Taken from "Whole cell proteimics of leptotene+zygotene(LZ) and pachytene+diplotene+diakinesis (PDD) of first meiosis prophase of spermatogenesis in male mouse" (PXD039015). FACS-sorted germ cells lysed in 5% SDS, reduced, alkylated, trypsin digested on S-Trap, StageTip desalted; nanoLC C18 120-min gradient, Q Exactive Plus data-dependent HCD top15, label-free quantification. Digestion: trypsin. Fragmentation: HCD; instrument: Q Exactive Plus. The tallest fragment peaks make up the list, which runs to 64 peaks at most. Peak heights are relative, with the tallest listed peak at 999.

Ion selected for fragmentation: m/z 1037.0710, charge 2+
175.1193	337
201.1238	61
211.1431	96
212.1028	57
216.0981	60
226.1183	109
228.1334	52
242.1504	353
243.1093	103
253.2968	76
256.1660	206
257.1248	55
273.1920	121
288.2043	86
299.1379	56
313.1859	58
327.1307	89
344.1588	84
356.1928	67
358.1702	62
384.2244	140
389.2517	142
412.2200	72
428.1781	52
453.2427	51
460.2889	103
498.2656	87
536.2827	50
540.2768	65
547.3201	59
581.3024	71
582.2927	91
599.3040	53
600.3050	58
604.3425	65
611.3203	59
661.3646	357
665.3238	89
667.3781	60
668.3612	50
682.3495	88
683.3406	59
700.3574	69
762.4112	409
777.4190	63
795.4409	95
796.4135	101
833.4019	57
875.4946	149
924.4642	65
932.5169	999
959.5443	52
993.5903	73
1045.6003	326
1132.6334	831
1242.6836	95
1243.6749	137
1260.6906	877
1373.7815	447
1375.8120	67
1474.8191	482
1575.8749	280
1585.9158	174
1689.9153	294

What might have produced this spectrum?
AALQNTTLQSLGLTGGSATIR
Reliability: 99%

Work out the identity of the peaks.
175.1193 is y_1 | 288.2043 is y_2 | 389.2517 is y_3 | 460.2889 is y_4 | 547.3201 is y_5 | 604.3425 is y_6 | 661.3646 is y_7 | 762.4112 is y_8 | 875.4946 is y_9 | 932.5169 is y_10 | 1045.6003 is y_11 | 1132.6334 is y_12 | 1260.6906 is y_13 | 1373.7815 is y_14 | 1474.8191 is y_15 | 1575.8749 is y_16 | 1689.9153 is y_17 | 256.1660 is b_3 | 384.2244 is b_4 | 498.2656 is b_5 | 700.3574 is b_7 | 1242.6836 is y_13-H2O | 1243.6749 is y_13-NH3 | 581.3024 is b_6-H2O | 582.2927 is b_6-NH3 | 682.3495 is b_7-H2O | 683.3406 is b_7-NH3 | 795.4409 is b_8-H2O | 796.4135 is b_8-NH3 | 201.1238 is internal SL | 216.0981 is internal NT | 242.1504 is internal LQ | 243.1093 is internal QN | 313.1859 is internal ALQ | 344.1588 is internal QNT | 356.1928 is internal LQN

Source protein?
Tether containing UBX domain for GLUT4 (Aspscr1, Q8VBT9), residues 149 to 169.

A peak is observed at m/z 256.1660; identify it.
The m/z 256.1660 peak is b_3, meaning the first 3 residues (AAL), charge 1+.

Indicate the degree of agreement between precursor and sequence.
The m/z should be 1037.0686 in theory, so the error is +2.3 ppm.

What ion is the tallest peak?
For m/z 932.5169, the assignment is y_10: the last 10 residues (GLTGGSATIR), charge 1+.